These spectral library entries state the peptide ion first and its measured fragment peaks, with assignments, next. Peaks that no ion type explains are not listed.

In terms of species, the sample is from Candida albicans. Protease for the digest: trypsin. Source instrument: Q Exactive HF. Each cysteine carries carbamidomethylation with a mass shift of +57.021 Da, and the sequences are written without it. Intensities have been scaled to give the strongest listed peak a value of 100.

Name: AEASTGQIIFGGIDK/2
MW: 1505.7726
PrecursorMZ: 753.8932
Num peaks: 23
120.081 13 immonium F
129.102 100 y1-H2O
130.086 8 y1-NH3
147.112 15 y1
159.076 9 AS internal
173.092 31 a2
201.087 88 b2
262.139 17 y2
272.123 32 b3
299.171 8 GQI internal
341.145 10 b4-H2O
432.243 11 y4
442.192 7 b5-H2O
489.266 43 y5
565.813 8 y11-H2O²⁺
636.334 74 y6
749.417 72 y7
758.368 10 b8
862.500 40 y8
1047.581 74 y10
1148.628 34 y11
1235.658 41 y12
1306.707 21 y13
Match confidence: confident

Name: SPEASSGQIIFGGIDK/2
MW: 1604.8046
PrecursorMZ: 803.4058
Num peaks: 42
120.081 7 immonium F
129.102 70 y1-H2O
147.113 15 y1
157.097 46 a2
167.082 5 b2-H2O
185.092 65 b2
199.107 10 PE-CO internal
201.087 8 EA internal
227.102 30 PE internal
244.129 6 y2-H2O
262.139 30 y2
286.139 11 a3
296.124 31 b3-H2O
298.139 25 PEA internal
314.134 89 b3
357.176 16 a4
367.160 20 b4-H2O
375.224 6 y3
385.171 60 b4
432.245 19 y4
444.209 6 a5
454.193 12 b5-H2O
472.203 25 b5
489.266 63 y5
541.225 14 b6-H2O
636.334 93 y6
744.314 15 b8
749.417 57 y7
759.894 16 y15²⁺
794.403 9 p-H2O²⁺
794.905 11 p-H2O²⁺ M+1
857.398 22 b9
862.502 36 y8
970.484 13 b10
973.538 6 y9-NH3
990.558 10 y9
1047.581 58 y10
1134.613 68 y11
1221.645 100 y12
1292.683 63 y13
1403.720 5 y14-H2O
1421.724 24 y14
Match confidence: confident